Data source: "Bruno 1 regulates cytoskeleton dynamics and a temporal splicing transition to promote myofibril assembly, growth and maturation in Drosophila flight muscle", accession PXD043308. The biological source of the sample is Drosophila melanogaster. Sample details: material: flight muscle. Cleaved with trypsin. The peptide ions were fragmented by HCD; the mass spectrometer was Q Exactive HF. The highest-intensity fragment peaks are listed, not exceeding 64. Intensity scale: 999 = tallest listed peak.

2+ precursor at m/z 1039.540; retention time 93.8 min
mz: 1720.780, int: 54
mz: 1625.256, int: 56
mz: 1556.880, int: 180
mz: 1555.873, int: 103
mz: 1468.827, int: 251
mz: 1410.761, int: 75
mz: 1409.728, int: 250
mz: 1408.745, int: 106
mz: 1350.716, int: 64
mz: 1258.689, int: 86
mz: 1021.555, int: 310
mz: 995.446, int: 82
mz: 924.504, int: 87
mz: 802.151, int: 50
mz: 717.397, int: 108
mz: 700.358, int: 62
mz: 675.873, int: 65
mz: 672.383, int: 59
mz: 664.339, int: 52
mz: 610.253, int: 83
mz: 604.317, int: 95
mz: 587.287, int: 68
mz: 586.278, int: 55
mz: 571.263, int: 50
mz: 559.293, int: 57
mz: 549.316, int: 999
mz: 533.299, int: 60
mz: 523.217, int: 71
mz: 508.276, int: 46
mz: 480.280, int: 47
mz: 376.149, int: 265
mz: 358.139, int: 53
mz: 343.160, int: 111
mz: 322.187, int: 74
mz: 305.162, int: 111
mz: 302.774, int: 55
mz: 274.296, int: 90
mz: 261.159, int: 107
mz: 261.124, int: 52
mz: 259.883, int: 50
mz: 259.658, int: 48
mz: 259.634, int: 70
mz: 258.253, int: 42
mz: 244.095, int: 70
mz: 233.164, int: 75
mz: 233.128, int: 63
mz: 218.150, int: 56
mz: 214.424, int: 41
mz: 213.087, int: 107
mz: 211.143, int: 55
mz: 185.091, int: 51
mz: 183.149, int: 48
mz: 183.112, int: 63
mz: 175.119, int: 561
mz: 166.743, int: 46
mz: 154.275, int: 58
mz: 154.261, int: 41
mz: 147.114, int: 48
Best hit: DPYFSPILEQLDTILDAK 90%
Mods: none; Formula: C96H148N20O31; Intensity explained: 23%; Order not fixed by the main ion series: D1-P2, P6-I7, L8-D16
Ion assignments: 147.114 is y1; 185.091 is a2; 213.087 is b2; 218.150 is y2; 358.139 is b3-H2O; 376.149 is b3; 523.217 is b4; 610.253 is b5; 924.504 is y16-H2O(2+); 1258.689 is y11; 1468.827 is y13; 1555.873 is y14; 1556.880 is y14 isotope